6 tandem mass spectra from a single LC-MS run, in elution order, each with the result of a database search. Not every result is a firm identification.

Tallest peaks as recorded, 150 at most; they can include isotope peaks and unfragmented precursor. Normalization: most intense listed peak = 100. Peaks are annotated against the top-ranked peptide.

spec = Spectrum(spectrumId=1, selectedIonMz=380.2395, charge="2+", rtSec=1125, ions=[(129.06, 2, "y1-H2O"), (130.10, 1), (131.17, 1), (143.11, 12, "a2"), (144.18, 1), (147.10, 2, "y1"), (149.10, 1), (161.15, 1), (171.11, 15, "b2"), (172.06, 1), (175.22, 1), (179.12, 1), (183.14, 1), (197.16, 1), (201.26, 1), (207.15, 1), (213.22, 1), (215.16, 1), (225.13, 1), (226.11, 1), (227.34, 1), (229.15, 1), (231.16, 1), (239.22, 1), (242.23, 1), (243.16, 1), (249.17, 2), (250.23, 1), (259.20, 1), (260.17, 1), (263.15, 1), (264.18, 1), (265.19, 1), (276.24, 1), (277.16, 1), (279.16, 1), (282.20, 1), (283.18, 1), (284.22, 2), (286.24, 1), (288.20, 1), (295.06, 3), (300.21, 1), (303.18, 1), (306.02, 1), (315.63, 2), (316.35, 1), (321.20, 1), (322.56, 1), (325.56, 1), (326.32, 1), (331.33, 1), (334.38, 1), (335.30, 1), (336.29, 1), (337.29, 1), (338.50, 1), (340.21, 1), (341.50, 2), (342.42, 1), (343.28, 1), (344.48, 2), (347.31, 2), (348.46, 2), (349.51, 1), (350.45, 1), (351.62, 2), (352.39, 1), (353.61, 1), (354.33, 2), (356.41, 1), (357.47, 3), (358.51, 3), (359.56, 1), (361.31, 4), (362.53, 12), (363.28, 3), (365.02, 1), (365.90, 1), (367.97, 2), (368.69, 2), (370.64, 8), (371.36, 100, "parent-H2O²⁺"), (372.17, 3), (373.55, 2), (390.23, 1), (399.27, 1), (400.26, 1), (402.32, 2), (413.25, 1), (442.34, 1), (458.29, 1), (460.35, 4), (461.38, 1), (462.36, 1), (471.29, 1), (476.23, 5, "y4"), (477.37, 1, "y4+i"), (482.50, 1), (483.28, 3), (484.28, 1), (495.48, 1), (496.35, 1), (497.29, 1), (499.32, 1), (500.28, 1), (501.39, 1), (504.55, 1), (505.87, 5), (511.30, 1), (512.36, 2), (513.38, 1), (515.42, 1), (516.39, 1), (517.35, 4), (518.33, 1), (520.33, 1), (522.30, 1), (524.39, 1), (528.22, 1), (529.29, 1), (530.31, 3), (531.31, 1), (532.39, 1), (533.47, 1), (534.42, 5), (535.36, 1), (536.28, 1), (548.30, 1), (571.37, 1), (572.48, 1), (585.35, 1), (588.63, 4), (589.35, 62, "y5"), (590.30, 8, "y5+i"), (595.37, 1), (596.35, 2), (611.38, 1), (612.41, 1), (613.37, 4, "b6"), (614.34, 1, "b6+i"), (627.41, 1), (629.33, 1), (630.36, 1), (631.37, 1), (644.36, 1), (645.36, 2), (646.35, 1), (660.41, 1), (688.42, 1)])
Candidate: GLLSNKK (80%)
Precursor neutral mass: 758.464 Da

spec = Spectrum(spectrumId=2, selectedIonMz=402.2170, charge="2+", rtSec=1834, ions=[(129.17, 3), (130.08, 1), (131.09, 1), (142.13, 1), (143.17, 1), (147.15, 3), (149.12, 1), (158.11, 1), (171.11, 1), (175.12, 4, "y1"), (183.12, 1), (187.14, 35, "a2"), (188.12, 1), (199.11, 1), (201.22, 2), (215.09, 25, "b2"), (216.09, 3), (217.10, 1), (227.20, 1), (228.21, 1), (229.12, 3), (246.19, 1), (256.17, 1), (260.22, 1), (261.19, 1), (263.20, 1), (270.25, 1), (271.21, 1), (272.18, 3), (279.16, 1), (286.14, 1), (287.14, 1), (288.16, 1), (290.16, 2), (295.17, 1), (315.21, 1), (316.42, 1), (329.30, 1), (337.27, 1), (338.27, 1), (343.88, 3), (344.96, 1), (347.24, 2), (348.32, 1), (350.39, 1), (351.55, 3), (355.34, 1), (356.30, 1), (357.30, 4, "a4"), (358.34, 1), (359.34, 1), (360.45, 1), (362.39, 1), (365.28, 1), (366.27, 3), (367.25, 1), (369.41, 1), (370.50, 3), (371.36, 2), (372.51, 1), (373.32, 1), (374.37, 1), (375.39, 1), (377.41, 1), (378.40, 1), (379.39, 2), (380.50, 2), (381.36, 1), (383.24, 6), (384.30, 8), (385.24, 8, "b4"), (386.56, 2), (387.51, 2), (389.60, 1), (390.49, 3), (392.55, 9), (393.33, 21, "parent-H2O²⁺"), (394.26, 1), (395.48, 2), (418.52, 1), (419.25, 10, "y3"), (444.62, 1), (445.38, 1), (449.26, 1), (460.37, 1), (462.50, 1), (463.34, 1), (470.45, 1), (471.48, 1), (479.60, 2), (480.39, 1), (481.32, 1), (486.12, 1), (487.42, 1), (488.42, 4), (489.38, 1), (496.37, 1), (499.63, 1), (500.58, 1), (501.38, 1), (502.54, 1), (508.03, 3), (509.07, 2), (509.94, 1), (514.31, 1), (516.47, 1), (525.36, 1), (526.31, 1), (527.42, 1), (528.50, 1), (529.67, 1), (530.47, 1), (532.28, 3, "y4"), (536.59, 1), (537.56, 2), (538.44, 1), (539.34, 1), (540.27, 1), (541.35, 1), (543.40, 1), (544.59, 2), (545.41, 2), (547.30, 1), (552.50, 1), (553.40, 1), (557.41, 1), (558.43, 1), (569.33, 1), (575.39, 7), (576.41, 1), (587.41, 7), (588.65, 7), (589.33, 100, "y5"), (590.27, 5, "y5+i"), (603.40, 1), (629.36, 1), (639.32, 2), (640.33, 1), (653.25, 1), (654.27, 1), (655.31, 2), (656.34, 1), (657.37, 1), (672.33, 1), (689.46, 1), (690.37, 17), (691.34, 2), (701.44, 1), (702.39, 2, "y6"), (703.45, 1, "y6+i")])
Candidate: TLGIEDR (95%)
Formula: C33H58N10O13; Theoretical neutral mass: 802.4185 Da; Mass error: +1.2 ppm; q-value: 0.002; Source protein: Hydrolase (CD630_01460, Q18CN9); Precursor neutral mass: 802.419 Da

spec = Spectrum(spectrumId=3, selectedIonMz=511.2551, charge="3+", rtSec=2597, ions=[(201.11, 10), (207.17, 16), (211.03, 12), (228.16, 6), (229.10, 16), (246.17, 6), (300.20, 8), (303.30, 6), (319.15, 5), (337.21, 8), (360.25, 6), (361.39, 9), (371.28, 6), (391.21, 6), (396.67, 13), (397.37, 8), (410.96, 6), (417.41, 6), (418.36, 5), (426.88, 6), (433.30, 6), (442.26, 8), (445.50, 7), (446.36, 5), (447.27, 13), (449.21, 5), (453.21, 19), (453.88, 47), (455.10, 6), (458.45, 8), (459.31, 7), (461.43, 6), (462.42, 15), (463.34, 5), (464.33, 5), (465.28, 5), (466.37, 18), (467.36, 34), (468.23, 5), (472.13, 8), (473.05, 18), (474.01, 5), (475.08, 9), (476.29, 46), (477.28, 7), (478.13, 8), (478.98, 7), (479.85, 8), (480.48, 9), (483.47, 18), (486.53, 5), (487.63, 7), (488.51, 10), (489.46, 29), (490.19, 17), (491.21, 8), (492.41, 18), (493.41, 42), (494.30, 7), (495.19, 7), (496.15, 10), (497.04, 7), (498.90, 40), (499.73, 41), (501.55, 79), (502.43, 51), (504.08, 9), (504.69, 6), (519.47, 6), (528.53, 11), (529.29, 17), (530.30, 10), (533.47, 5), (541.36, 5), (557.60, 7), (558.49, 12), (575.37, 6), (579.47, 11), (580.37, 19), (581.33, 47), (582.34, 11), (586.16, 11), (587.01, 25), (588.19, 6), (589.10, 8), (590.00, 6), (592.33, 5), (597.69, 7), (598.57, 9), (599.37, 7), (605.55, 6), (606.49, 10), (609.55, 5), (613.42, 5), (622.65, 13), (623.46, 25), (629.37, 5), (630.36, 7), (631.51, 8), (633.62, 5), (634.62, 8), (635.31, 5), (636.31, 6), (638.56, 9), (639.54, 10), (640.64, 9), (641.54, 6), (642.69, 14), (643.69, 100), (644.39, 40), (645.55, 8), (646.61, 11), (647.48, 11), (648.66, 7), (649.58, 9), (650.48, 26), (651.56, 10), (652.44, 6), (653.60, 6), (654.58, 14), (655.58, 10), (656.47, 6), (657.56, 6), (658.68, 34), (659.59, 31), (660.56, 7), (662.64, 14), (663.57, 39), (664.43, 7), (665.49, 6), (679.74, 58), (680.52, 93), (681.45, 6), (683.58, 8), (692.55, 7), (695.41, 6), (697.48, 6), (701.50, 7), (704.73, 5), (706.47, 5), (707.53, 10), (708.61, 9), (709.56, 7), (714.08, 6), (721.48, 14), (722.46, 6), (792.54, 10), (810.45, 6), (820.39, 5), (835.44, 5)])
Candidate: no peptide assigned
Precursor neutral mass: 1530.743 Da

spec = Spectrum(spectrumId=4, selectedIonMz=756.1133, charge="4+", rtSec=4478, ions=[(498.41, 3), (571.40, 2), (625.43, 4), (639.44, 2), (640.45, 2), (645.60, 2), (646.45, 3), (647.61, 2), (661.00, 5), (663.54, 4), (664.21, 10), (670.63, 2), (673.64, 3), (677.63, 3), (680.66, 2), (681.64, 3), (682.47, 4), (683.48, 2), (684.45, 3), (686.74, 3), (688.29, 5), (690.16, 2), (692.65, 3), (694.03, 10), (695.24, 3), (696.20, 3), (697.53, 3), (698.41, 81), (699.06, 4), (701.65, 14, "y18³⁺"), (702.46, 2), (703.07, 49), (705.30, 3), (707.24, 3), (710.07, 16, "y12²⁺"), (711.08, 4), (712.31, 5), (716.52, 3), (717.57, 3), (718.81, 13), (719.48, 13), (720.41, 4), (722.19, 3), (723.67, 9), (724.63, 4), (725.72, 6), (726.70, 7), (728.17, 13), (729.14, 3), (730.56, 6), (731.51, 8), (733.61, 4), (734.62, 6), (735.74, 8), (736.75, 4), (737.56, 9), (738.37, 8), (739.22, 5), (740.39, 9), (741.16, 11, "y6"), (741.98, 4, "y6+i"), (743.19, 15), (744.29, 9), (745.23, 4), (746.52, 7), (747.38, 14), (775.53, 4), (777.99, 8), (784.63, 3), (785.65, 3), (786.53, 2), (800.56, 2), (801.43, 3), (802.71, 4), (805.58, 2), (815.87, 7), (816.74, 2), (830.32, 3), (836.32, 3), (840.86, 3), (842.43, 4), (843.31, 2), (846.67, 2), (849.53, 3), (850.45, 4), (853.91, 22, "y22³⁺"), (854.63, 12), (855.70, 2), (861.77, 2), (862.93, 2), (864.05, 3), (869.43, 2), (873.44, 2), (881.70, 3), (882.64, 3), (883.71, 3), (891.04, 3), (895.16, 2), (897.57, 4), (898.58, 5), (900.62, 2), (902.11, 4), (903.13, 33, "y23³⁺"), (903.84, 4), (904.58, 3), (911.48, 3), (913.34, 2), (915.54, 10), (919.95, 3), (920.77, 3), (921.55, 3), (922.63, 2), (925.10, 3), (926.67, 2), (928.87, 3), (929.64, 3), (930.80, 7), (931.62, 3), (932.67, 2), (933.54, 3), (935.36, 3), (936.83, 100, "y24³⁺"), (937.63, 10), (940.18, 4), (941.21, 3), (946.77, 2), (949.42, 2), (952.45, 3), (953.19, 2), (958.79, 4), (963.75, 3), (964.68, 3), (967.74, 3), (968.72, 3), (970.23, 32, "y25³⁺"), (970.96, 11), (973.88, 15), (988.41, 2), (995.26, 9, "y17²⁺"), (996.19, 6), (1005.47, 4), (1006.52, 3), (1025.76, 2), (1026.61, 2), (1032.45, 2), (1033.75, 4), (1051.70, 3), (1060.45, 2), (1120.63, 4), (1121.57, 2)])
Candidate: ITTM[+15.9949]DLNDIPKTEDGKIDYTQDFFGK (85%)
Formula: C133H205N31O47S; Theoretical neutral mass: 3020.4325 Da; Mass error: -2.8 ppm; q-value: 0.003; Source protein: Asparagine--tRNA ligase (asnC, Q185B5); Precursor neutral mass: 3020.424 Da

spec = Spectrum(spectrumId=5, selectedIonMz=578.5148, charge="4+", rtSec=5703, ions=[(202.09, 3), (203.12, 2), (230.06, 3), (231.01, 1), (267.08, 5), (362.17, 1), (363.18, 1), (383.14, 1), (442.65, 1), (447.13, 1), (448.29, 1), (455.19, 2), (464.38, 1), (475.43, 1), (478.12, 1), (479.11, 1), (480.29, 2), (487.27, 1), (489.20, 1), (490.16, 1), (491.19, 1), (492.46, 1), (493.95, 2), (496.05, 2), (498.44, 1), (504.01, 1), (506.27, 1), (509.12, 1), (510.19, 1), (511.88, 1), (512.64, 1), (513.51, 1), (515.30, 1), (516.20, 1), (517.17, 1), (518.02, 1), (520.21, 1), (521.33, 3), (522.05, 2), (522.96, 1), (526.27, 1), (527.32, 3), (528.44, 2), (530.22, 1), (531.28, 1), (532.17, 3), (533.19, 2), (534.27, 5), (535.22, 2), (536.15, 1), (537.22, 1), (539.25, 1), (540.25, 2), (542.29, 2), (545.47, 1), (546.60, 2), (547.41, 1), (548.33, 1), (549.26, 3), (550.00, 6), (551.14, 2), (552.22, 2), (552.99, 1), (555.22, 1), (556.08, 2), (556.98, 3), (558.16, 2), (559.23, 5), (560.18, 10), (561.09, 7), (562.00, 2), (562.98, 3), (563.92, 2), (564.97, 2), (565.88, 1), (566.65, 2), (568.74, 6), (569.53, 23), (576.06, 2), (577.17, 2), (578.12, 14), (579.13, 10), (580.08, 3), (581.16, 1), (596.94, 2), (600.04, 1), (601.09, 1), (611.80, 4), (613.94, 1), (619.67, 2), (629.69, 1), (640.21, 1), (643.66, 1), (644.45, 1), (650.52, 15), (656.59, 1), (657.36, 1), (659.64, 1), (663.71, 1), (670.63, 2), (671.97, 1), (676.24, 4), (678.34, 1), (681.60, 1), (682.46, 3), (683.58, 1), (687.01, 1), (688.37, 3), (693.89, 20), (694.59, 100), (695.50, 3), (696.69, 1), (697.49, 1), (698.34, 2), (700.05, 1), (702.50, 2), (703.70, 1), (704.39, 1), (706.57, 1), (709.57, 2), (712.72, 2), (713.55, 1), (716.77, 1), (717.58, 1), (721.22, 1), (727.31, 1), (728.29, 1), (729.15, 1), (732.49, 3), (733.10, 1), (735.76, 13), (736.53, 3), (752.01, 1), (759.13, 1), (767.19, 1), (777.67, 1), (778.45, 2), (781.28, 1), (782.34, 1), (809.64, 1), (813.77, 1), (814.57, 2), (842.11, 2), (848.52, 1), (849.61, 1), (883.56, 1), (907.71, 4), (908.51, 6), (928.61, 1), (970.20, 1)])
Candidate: not identified
Precursor neutral mass: 2310.030 Da

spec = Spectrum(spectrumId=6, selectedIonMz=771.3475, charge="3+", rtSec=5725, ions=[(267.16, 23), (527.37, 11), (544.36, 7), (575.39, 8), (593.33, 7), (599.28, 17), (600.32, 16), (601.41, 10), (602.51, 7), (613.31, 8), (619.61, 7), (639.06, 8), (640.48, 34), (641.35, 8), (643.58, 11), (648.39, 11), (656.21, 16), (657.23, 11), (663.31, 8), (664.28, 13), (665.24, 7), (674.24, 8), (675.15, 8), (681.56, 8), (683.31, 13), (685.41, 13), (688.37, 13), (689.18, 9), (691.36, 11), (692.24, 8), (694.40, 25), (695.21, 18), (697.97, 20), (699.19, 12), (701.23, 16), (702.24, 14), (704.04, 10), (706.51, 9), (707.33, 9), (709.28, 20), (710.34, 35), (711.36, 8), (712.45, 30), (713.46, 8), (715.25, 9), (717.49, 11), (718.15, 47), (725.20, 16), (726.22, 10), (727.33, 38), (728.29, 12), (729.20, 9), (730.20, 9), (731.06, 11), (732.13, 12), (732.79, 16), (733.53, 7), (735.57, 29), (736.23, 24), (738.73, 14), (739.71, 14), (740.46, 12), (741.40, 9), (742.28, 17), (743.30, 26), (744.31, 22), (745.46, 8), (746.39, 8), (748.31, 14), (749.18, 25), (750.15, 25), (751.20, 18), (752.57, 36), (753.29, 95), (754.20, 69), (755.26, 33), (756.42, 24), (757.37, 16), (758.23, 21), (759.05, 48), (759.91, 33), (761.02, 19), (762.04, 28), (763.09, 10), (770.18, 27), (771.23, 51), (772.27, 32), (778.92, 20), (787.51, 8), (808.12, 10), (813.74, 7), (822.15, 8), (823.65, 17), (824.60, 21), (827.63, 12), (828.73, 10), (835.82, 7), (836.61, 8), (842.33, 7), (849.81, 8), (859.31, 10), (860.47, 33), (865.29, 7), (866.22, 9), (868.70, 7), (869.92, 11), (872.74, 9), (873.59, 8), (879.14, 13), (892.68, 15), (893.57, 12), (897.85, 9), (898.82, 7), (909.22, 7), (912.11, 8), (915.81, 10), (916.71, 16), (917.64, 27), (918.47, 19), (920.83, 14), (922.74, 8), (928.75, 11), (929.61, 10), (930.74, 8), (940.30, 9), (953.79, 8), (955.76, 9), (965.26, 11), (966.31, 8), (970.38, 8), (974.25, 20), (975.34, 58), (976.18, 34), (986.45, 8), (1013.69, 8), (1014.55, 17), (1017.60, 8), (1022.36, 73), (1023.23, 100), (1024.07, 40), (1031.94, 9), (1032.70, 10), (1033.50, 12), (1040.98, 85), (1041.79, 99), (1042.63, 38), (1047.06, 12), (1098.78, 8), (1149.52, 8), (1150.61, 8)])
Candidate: unknown
Precursor neutral mass: 2311.021 Da

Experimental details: The biological source of the sample is Clostridioides difficile 630. Recorded for this sample: strain: 630Δerm; material: cells; extract: cytosolic protein fraction; medium: brain heart infusion (BHI) complex medium; time: late exponential phase; internal standard: 15N-labelled cells grown on 15N-CDCM. The peptides result from digestion with trypsin. These are CID spectra acquired on LTQ Orbitrap Velos. Low-resolution MS/MS; allow 0.5 m/z on fragment masses.